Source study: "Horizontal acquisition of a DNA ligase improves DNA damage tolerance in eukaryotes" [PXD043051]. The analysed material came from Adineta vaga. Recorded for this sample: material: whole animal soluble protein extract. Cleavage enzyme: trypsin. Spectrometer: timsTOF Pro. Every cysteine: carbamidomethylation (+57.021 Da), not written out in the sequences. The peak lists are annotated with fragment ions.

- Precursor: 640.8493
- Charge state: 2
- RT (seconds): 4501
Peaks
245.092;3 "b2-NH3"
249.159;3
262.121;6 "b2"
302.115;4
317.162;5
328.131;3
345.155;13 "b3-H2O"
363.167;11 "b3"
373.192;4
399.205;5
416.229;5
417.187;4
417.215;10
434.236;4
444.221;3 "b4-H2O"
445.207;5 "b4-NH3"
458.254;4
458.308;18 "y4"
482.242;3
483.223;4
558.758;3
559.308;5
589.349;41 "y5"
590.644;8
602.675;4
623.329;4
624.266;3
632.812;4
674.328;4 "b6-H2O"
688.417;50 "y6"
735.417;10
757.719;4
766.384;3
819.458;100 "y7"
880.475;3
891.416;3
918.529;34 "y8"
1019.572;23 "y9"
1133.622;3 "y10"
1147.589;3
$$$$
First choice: FNTVMVMGLIR
Confidence: very high, 99%
PTMs: none; Chemical formula: C57H97N15O14S2; Calculated monoisotopic mass: 1279.6781 Da; Precursor mass error: +4.7 ppm; Matched intensity: 73%; Cleavages seen: 7 of 10; Precursor neutral mass: 1279.684 Da; Order not fixed by the main ion series: G8-R11